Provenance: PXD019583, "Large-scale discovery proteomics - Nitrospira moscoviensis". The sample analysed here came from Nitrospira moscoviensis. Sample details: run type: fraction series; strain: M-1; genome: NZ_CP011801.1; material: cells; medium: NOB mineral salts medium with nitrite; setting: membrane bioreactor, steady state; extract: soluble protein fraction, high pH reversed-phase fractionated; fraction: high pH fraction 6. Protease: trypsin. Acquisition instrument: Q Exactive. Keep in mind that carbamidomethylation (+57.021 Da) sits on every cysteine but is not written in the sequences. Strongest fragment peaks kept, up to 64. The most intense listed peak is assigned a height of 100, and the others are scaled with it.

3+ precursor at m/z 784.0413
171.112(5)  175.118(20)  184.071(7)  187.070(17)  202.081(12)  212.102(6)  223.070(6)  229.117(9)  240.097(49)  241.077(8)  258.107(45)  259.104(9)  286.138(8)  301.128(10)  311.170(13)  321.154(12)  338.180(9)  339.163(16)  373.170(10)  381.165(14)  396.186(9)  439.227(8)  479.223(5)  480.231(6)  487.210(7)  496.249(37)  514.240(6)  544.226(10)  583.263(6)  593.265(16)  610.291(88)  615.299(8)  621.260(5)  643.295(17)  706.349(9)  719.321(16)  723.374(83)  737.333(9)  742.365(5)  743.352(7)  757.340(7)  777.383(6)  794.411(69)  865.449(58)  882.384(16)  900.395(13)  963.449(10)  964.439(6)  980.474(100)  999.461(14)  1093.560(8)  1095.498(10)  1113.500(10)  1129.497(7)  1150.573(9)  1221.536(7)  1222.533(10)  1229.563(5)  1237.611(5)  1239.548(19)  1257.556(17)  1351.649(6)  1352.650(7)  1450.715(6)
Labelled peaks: 175.118 = y_1, 338.180 = y_2, 439.227 = y_3, 496.249 = y_4, 610.291 = y_5, 723.374 = y_6, 794.411 = y_7, 865.449 = y_8, 980.474 = y_9, 1093.560 = y_10, 1150.573 = y_11, 1237.611 = y_12, 1351.649 = y_13, 1450.715 = y_14, 258.107 = b_2, 737.333 = b_6, 900.395 = b_7, 999.461 = b_8, 1113.500 = b_9, 1257.556 = b_11, 321.154 = y_2-NH3, 479.223 = y_4-NH3, 593.265 = y_5-NH3, 706.349 = y_6-NH3, 777.383 = y_7-NH3, 963.449 = y_9-NH3, 240.097 = b_2-H2O, 339.163 = b_3-H2O, 396.186 = b_4-H2O, 719.321 = b_6-H2O, 882.384 = b_7-H2O, 1095.498 = b_9-H2O, 1239.548 = b_11-H2O, 1229.563 = a_11, 171.112 = GI internal, 184.071 = NS-H2O internal, 187.070 = DA internal, 202.081 = NS internal, 229.117 = ID internal, 259.104 = NSG internal, 286.138 = GID internal, 301.128 = HY internal, 373.170 = SGID internal, 381.165 = GWH internal, 480.231 = VGWH internal, 487.210 = WHY internal, 514.240 = HYVN internal, 544.226 = GWHY internal, 1352.650 = y_13 13C
Peptide: EQVGWHYVNSGIDAALNGTYR
Posterior probability: 99%
Modifications: none
Error: -5.0 ppm
Share of listed intensity explained: 89%
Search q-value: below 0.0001